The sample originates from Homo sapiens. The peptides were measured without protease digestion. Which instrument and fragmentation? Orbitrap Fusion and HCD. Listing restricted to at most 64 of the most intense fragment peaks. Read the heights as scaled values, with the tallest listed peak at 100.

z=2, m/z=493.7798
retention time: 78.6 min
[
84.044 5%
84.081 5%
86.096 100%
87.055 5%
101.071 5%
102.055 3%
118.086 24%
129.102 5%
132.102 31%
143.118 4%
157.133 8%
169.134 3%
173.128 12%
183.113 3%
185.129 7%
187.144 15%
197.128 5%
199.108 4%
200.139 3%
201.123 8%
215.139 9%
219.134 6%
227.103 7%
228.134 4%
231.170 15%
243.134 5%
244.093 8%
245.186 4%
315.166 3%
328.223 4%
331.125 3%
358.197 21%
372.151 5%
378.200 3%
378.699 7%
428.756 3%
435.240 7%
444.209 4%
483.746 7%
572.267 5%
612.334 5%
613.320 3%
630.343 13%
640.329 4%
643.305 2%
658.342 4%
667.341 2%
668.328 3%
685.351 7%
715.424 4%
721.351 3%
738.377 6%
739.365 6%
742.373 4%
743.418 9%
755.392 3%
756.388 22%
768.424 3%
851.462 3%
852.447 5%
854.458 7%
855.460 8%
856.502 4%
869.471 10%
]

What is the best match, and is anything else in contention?
#1 SLNEQIALV | 99%

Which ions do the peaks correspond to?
[(84.044, "E-H2O immonium"), (86.096, "L/I immonium"), (87.055, "N immonium"), (101.071, "Q immonium"), (102.055, "E immonium"), (118.086, "y1+"), (157.133, "internal IA-CO"), (173.128, "a2+"), (183.113, "b2-H2O+"), (185.129, "internal IA"), (200.139, "internal LN-CO"), (201.123, "b2+"), (228.134, "internal LN"), (231.170, "y2+"), (244.093, "internal NE"), (315.166, "b3+"), (372.151, "internal NEQ"), (444.209, "b4+"), (572.267, "b5+"), (667.341, "b6-H2O+"), (668.328, "b6-NH3+"), (685.351, "b6+"), (738.377, "b7-H2O+"), (739.365, "b7-NH3+"), (756.388, "b7+"), (768.424, "y7-H2O+"), (851.462, "b8-H2O+"), (852.447, "b8-NH3+"), (869.471, "b8+")]
Probably mixed in: TLINESPVL [z=2] - y1+ 132.102, b2+ 215.139, b3+ 328.223, b6+ 658.342, b7+ 755.392, b8+ 854.458